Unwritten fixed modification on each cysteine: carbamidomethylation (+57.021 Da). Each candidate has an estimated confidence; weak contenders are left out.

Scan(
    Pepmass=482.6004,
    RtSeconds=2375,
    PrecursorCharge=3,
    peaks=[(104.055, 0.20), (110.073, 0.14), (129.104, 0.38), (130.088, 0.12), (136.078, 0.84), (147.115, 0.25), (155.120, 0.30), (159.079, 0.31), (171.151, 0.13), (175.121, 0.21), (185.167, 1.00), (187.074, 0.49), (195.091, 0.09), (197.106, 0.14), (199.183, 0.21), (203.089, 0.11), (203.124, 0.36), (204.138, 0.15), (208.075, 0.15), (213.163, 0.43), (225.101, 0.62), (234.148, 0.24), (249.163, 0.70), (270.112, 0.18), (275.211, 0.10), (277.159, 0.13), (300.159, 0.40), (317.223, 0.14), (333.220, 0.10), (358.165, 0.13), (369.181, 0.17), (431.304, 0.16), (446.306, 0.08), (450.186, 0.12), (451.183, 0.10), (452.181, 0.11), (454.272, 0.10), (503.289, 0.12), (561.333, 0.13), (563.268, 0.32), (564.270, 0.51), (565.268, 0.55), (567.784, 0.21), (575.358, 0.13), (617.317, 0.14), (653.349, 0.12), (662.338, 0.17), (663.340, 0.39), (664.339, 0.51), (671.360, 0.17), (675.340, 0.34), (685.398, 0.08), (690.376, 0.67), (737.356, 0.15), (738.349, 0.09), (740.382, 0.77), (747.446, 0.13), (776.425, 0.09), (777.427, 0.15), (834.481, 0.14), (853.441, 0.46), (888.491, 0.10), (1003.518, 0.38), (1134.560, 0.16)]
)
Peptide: IVVMDDDNIGVKK (very strong)
Calculated monoisotopic mass: 1444.7596 Da
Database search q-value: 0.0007
Source protein: Glycosyltransferase (CKN69_00195, A0A7Z8G679)
Position in protein: 60-72
Taxon: Carnobacterium divergens
Interpreted peaks:
imm M	104.055
y1-H2O	129.104
y1-NH3	130.088
y1	147.115
a2	185.167
b2	213.163
y2	275.211
y4	431.304
y10^2+	567.784
y11^2+	617.317
y8	888.491
y9	1003.518
y10	1134.560

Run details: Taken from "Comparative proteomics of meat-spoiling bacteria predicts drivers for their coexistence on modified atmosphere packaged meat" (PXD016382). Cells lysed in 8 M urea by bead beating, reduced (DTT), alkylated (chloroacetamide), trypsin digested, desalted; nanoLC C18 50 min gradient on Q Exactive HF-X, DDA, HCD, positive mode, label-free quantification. Conditions of this sample: material: bacterial cells; medium: meat simulation medium; time: exponential growth phase. Peptides were produced with trypsin as the protease. Fragmentation was carried out by HCD, with Q Exactive HF-X as the instrument.